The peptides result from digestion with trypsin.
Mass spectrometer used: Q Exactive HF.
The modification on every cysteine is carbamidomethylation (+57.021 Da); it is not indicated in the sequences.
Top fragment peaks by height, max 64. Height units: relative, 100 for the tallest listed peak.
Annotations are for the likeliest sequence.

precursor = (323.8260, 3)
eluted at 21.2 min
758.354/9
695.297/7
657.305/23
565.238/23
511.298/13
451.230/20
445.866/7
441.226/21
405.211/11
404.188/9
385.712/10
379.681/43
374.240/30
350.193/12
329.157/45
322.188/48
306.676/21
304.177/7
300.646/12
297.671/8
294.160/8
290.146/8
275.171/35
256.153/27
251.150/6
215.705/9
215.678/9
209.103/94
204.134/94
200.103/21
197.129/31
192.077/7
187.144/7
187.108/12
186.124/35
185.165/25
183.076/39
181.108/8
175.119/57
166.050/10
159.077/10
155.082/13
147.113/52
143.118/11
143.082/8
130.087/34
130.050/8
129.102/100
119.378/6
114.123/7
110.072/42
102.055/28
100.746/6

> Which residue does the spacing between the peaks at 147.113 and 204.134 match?
Subtraction gives 57.021, which matches the residue mass of glycine (G) (57.021).

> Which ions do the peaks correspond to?
102.055 [imm(E)] | 110.072 [imm(H)] | 129.102 [y1-H2O] | 130.087 [y1-NH3] | 147.113 [y1] | 181.108 [a2] | 186.124 [y2-H2O] | 187.108 [y2-NH3] | 204.134 [y2] | 209.103 [b2] | 275.171 [y3] | 304.177 [b3-H2O] | 322.188 [b3] | 451.230 [b4] | 695.297 [b6]

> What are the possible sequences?
AHLEEDAGK
Assignment confidence: very strong, 99%

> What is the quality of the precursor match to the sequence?
Theory gives m/z 323.8261; the error is then -0.2 ppm.

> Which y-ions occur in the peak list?
y1, y2 and y3.

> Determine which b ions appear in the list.
b2, b3, b4 and b6.

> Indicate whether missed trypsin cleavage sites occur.
No site was missed.